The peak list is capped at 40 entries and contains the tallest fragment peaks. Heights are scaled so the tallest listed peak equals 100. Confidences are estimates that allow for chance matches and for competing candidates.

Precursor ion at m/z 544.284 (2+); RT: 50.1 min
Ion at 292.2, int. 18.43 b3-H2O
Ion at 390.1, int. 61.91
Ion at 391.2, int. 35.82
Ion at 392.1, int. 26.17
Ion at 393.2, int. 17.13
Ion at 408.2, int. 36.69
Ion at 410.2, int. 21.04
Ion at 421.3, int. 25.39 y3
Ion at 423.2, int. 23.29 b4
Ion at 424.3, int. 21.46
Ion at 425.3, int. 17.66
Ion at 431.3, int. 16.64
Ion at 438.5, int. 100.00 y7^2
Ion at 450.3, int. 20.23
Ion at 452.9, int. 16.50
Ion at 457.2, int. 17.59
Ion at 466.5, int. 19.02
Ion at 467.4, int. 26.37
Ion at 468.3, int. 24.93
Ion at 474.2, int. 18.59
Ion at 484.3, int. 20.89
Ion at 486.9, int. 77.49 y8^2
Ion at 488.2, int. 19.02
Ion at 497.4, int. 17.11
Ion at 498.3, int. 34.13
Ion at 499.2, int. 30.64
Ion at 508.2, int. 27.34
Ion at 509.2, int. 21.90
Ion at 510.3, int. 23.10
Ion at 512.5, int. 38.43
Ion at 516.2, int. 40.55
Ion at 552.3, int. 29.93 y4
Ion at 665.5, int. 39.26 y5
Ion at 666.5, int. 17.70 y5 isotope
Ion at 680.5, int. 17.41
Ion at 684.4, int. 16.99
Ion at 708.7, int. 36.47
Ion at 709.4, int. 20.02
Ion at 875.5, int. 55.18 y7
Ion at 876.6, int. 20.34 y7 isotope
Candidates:
1) DPPLLMVM[Oxidation]R: 75%
2) DPPLLM[Oxidation]VMR: 20%
The fragments leave the site open.
Species: Trypanosoma cruzi

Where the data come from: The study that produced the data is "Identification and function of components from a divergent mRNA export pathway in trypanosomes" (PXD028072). The sample derives from Trypanosoma cruzi Dm28c. Sample conditions: strain: Dm28c; genotype: wild type. Digestion protease: trypsin. Recorded on LTQ Orbitrap XL ETD. The fragment scans are low resolution (about ±0.5 m/z).